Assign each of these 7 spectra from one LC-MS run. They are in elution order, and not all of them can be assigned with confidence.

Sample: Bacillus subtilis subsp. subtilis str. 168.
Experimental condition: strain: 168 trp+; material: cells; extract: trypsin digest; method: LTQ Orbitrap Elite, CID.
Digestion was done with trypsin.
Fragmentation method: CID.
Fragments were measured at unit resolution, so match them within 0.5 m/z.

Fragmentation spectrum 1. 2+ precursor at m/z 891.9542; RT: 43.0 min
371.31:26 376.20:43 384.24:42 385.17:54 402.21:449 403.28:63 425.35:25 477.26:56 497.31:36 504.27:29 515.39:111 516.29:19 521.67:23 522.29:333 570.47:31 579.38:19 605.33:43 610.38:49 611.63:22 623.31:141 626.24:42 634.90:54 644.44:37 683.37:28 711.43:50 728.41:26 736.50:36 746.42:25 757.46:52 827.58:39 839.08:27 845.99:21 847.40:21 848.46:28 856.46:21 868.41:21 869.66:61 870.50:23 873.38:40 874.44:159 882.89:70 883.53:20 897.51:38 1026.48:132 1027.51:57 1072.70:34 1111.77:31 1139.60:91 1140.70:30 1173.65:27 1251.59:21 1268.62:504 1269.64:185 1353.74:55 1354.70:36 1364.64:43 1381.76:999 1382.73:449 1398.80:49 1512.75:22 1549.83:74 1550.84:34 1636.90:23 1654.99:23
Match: [Carbamidomethyl]-GRNPQTGEEIEIPASK (confidence 0.65)
Assignments:
371.31 26 ?
376.20 43 ?
384.24 42 y4-H2O
385.17 54 b3
402.21 449 y4
403.28 63 y4 isotope
425.35 25 ?
477.26 56 ?
497.31 36 y5-H2O
504.27 29 ?
515.39 111 y5
516.29 19 y5 isotope
521.67 23 ?
522.29 333 ?
570.47 31 ?
579.38 19 ?
605.33 43 ?
610.38 49 b5
611.63 22 ?
623.31 141 ?
626.24 42 ?
634.90 54 ?
644.44 37 y6
683.37 28 a6
711.43 50 b6
728.41 26 ?
736.50 36 ?
746.42 25 ?
757.46 52 y7
827.58 39 ?
839.08 27 ?
845.99 21 ?
847.40 21 ?
848.46 28 ?
856.46 21 ?
868.41 21 ?
869.66 61 ?
870.50 23 ?
873.38 40 ?
874.44 159 ?
882.89 70 ?
883.53 20 ?
897.51 38 b8
1026.48 132 b9
1027.51 57 b9 isotope
1072.70 34 y10
1111.77 31 ?
1139.60 91 b10
1140.70 30 b10 isotope
1173.65 27 y11
1251.59 21 b11-NH3
1268.62 504 b11
1269.64 185 b11 isotope
1353.74 55 a12
1354.70 36 ?
1364.64 43 b12-NH3
1381.76 999 b12
1382.73 449 b12 isotope
1398.80 49 y13
1512.75 22 y14
1549.83 74 b14
1550.84 34 b14 isotope
1636.90 23 b15
1654.99 23 ?

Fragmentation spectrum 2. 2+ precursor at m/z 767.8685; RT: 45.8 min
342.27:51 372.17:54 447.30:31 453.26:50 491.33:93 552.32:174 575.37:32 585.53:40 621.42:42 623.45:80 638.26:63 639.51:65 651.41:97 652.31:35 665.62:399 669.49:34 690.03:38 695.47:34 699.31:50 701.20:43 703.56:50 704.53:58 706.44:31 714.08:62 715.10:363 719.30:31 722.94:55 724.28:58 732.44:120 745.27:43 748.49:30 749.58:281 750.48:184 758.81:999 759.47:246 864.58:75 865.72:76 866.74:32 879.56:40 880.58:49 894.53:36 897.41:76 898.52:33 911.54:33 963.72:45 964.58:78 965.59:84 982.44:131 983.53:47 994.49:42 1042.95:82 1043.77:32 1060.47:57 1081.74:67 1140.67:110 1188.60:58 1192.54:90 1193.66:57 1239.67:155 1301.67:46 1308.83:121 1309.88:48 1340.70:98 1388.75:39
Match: [Carbamidomethyl]-HTVEQNMYQLSK (confidence 0.50); alternatively H[Carbamidomethyl]TVEQNMYQLSK (confidence 0.20)
Assignments under the best match:
342.27 51 ?
372.17 54 ?
447.30 31 ?
453.26 50 ?
491.33 93 ?
552.32 174 ?
575.37 32 ?
585.53 40 ?
621.42 42 y5-NH3
623.45 80 ?
638.26 63 y5
639.51 65 ?
651.41 97 b10++
652.31 35 ?
665.62 399 ?
669.49 34 ?
690.03 38 ?
695.47 34 ?
699.31 50 ?
701.20 43 ?
703.56 50 ?
704.53 58 ?
706.44 31 ?
714.08 62 ?
715.10 363 ?
719.30 31 ?
722.94 55 ?
724.28 58 ?
732.44 120 ?
745.27 43 ?
748.49 30 b6-H2O
749.58 281 ?
750.48 184 ?
758.81 999 precursor-H2O++
759.47 246 ?
864.58 75 ?
865.72 76 ?
866.74 32 ?
879.56 40 b7-H2O
880.58 49 ?
894.53 36 ?
897.41 76 b7
898.52 33 b7 isotope
911.54 33 ?
963.72 45 ?
964.58 78 ?
965.59 84 ?
982.44 131 ?
983.53 47 ?
994.49 42 y8-NH3
1042.95 82 ?
1043.77 32 ?
1060.47 57 b8
1081.74 67 ?
1140.67 110 y9
1188.60 58 b9
1192.54 90 ?
1193.66 57 ?
1239.67 155 y10
1301.67 46 b10
1308.83 121 ?
1309.88 48 ?
1340.70 98 y11
1388.75 39 b11

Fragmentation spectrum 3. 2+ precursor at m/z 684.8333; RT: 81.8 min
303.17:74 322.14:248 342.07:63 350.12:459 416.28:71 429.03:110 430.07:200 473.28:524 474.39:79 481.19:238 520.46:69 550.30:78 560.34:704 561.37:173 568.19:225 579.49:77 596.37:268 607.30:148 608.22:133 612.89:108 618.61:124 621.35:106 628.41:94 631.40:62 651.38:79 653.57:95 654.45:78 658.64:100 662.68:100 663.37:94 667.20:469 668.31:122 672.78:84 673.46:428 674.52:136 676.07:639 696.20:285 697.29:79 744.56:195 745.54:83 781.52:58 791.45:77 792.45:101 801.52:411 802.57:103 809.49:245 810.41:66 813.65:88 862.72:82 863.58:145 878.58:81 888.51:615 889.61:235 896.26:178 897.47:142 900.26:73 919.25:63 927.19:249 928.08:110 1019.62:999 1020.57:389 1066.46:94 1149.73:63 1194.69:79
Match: [Carbamidomethyl]-YEMSGALSGLQR (confidence 0.65); alternatively YE[Carbamidomethyl]MSGALSGLQR (confidence 0.05)
Assignments under the best match:
303.17 74 y2
322.14 248 a2
342.07 63 ?
350.12 459 b2
416.28 71 y3
429.03 110 ?
430.07 200 ?
473.28 524 y4
474.39 79 y4 isotope
481.19 238 b3
520.46 69 ?
550.30 78 b4-H2O
560.34 704 y5
561.37 173 y5 isotope
568.19 225 b4
579.49 77 ?
596.37 268 ?
607.30 148 b5-H2O
608.22 133 ?
612.89 108 ?
618.61 124 ?
621.35 106 ?
628.41 94 ?
631.40 62 ?
651.38 79 ?
653.57 95 ?
654.45 78 ?
658.64 100 ?
662.68 100 ?
663.37 94 ?
667.20 469 ?
668.31 122 ?
672.78 84 ?
673.46 428 y6
674.52 136 y6 isotope
676.07 639 precursor-H2O++
696.20 285 b6
697.29 79 b6 isotope
744.56 195 y7
745.54 83 y7 isotope
781.52 58 ?
791.45 77 b7-H2O
792.45 101 ?
801.52 411 y8
802.57 103 y8 isotope
809.49 245 b7
810.41 66 b7 isotope
813.65 88 ?
862.72 82 ?
863.58 145 ?
878.58 81 ?
888.51 615 y9
889.61 235 y9 isotope
896.26 178 b8
897.47 142 ?
900.26 73 ?
919.25 63 ?
927.19 249 ?
928.08 110 ?
1019.62 999 y10
1020.57 389 y10 isotope
1066.46 94 b10
1149.73 63 ?
1194.69 79 b11

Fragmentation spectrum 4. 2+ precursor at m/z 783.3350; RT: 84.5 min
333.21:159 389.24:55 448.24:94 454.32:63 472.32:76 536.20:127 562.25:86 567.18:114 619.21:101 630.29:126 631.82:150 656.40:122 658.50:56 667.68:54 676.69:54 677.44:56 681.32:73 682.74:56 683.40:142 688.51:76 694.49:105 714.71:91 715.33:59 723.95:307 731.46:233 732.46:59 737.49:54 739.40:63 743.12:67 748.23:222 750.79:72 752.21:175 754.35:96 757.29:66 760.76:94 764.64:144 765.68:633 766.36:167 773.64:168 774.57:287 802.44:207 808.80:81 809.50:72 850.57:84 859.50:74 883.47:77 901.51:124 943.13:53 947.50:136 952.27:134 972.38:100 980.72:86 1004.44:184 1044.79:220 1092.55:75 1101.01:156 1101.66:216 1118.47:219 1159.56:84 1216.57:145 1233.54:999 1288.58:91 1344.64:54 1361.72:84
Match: [Carbamidomethyl]-FQDNGYTFEEMK (confidence 0.85)
Assignments:
333.21 159 b2
389.24 55 y3-H2O
448.24 94 b3
454.32 63 ?
472.32 76 ?
536.20 127 y4
562.25 86 b4
567.18 114 ?
619.21 101 b5
630.29 126 ?
631.82 150 ?
656.40 122 ?
658.50 56 ?
667.68 54 ?
676.69 54 ?
677.44 56 ?
681.32 73 y11++
682.74 56 ?
683.40 142 y5
688.51 76 ?
694.49 105 ?
714.71 91 ?
715.33 59 ?
723.95 307 ?
731.46 233 ?
732.46 59 ?
737.49 54 ?
739.40 63 ?
743.12 67 ?
748.23 222 ?
750.79 72 ?
752.21 175 ?
754.35 96 a6
757.29 66 ?
760.76 94 ?
764.64 144 ?
765.68 633 ?
766.36 167 y6-H2O
773.64 168 ?
774.57 287 precursor-H2O++
802.44 207 ?
808.80 81 ?
809.50 72 ?
850.57 84 ?
859.50 74 ?
883.47 77 b7
901.51 124 ?
943.13 53 ?
947.50 136 y7
952.27 134 ?
972.38 100 ?
980.72 86 ?
1004.44 184 y8
1044.79 220 ?
1092.55 75 ?
1101.01 156 ?
1101.66 216 ?
1118.47 219 y9
1159.56 84 b9
1216.57 145 ?
1233.54 999 y10
1288.58 91 b10
1344.64 54 y11-NH3
1361.72 84 y11

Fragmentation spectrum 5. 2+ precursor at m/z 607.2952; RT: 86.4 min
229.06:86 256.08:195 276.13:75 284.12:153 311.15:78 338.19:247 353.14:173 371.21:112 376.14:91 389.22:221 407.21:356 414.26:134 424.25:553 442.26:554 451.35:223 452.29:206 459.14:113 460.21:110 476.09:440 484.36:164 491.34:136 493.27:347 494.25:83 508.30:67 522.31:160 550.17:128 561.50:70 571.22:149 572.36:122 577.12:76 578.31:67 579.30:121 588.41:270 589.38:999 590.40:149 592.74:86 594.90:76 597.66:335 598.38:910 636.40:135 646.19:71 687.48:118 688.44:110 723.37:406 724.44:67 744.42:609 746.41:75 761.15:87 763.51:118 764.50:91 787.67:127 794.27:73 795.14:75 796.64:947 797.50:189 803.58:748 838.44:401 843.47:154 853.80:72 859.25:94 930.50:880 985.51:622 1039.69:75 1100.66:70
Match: LN[Deamidated]FDSNALYR (confidence 0.90)
Assignments:
229.06 86 b2
256.08 195 ?
276.13 75 ?
284.12 153 ?
311.15 78 ?
338.19 247 y2
353.14 173 ?
371.21 112 ?
376.14 91 b3
389.22 221 ?
407.21 356 ?
414.26 134 ?
424.25 553 ?
442.26 554 ?
451.35 223 y3
452.29 206 ?
459.14 113 ?
460.21 110 ?
476.09 440 ?
484.36 164 ?
491.34 136 b4
493.27 347 y8++
494.25 83 ?
508.30 67 ?
522.31 160 y4
550.17 128 ?
561.50 70 ?
571.22 149 ?
572.36 122 ?
577.12 76 ?
578.31 67 b5
579.30 121 ?
588.41 270 ?
589.38 999 ?
590.40 149 ?
592.74 86 ?
594.90 76 ?
597.66 335 ?
598.38 910 precursor-H2O++
636.40 135 y5
646.19 71 ?
687.48 118 ?
688.44 110 ?
723.37 406 y6
724.44 67 y6 isotope
744.42 609 ?
746.41 75 b7-NH3
761.15 87 ?
763.51 118 ?
764.50 91 ?
787.67 127 ?
794.27 73 ?
795.14 75 ?
796.64 947 ?
797.50 189 ?
803.58 748 ?
838.44 401 y7
843.47 154 ?
853.80 72 ?
859.25 94 ?
930.50 880 ?
985.51 622 y8
1039.69 75 b9
1100.66 70 y9

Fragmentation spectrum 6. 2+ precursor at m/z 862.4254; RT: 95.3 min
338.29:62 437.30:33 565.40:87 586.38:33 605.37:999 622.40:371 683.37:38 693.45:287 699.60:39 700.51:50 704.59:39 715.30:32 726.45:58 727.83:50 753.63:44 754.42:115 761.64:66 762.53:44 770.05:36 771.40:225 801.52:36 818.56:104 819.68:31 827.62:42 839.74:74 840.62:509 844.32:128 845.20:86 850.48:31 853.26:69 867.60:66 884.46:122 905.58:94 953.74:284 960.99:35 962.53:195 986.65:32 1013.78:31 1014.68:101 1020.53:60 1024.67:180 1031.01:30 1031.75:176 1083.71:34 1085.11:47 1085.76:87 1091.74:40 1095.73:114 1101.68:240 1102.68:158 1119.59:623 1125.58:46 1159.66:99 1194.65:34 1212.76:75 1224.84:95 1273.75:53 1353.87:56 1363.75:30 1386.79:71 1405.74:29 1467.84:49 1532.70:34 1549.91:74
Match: [Carbamidomethyl]-GAAGGEEAALFAGNLYR (confidence 0.65)
Assignments:
338.29 62 y2
437.30 33 ?
565.40 87 y4
586.38 33 ?
605.37 999 y5-NH3
622.40 371 y5
683.37 38 b8-NH3
693.45 287 y6
699.60 39 ?
700.51 50 b8
704.59 39 ?
715.30 32 ?
726.45 58 ?
727.83 50 ?
753.63 44 ?
754.42 115 b9-NH3
761.64 66 ?
762.53 44 ?
770.05 36 y15++
771.40 225 b9
801.52 36 ?
818.56 104 ?
819.68 31 ?
827.62 42 ?
839.74 74 ?
840.62 509 y7
844.32 128 ?
845.20 86 ?
850.48 31 ?
853.26 69 ?
867.60 66 ?
884.46 122 b10
905.58 94 ?
953.74 284 y8
960.99 35 ?
962.53 195 ?
986.65 32 ?
1013.78 31 ?
1014.68 101 ?
1020.53 60 ?
1024.67 180 y9
1031.01 30 ?
1031.75 176 b11
1083.71 34 ?
1085.11 47 ?
1085.76 87 ?
1091.74 40 ?
1095.73 114 y10
1101.68 240 ?
1102.68 158 ?
1119.59 623 ?
1125.58 46 ?
1159.66 99 b13
1194.65 34 ?
1212.76 75 ?
1224.84 95 y11
1273.75 53 b14
1353.87 56 y12
1363.75 30 ?
1386.79 71 b15
1405.74 29 ?
1467.84 49 y14
1532.70 34 ?
1549.91 74 b16

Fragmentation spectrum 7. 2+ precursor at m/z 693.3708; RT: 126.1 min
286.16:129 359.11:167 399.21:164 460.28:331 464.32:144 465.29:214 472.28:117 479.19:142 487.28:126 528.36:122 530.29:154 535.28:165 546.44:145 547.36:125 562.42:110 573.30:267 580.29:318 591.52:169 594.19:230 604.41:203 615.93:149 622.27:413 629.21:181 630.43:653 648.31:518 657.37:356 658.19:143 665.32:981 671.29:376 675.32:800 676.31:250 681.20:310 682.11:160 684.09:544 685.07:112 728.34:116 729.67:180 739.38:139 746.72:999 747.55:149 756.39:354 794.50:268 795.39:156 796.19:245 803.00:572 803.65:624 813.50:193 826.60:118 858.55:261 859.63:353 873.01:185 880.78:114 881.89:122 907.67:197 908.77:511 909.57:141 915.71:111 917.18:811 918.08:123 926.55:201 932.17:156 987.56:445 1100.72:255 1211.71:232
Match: [Carbamidomethyl]-DLIEEVGLDAVR (confidence 0.65); alternatively D[Carbamidomethyl]LIEEVGLDAVR (confidence 0.05)
Assignments under the best match:
286.16 129 b2
359.11 167 ?
399.21 164 b3
460.28 331 y4
464.32 144 ?
465.29 214 ?
472.28 117 ?
479.19 142 ?
487.28 126 ?
528.36 122 b4
530.29 154 ?
535.28 165 ?
546.44 145 ?
547.36 125 ?
562.42 110 ?
573.30 267 y5
580.29 318 ?
591.52 169 ?
594.19 230 ?
604.41 203 ?
615.93 149 ?
622.27 413 ?
629.21 181 ?
630.43 653 y6
648.31 518 ?
657.37 356 b5
658.19 143 b5 isotope
665.32 981 ?
671.29 376 ?
675.32 800 ?
676.31 250 ?
681.20 310 ?
682.11 160 ?
684.09 544 precursor-H2O++
685.07 112 ?
728.34 116 ?
729.67 180 ?
739.38 139 ?
746.72 999 ?
747.55 149 ?
756.39 354 b6
794.50 268 ?
795.39 156 ?
796.19 245 ?
803.00 572 ?
803.65 624 ?
813.50 193 b7
826.60 118 ?
858.55 261 y8
859.63 353 ?
873.01 185 ?
880.78 114 ?
881.89 122 ?
907.67 197 ?
908.77 511 ?
909.57 141 ?
915.71 111 ?
917.18 811 ?
918.08 123 ?
926.55 201 b8
932.17 156 ?
987.56 445 y9
1100.72 255 y10
1211.71 232 b11